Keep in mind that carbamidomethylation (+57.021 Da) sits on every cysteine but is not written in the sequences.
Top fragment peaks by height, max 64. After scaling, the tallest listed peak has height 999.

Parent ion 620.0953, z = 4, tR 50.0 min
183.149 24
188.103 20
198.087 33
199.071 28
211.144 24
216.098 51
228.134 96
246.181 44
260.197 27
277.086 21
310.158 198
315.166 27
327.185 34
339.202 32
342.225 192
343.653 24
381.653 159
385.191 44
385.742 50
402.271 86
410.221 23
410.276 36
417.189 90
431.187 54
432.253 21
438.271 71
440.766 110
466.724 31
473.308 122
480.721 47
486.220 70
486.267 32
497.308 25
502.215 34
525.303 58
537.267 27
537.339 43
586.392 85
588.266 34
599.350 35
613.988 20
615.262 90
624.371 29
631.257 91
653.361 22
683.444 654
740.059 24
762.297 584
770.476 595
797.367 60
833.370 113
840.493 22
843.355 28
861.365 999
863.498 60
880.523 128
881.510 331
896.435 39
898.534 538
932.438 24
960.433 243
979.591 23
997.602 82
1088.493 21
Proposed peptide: RTLDLIGAKSYFYFSRVAELK [tentative, 60%]
Observed mass: 2476.352 Da
Ions assigned: y2 = 260.197 | b4 = 486.267 | b5 = 599.350 | b19+++ = 740.059 | b8 = 840.493

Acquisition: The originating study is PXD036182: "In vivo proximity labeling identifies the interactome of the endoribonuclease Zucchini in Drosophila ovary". The sample analysed here came from Drosophila melanogaster. The sample: material: ovary; extract: streptavidin-enriched biotinylated peptides. The sample was digested using trypsin. Setup: Orbitrap Eclipse, HCD.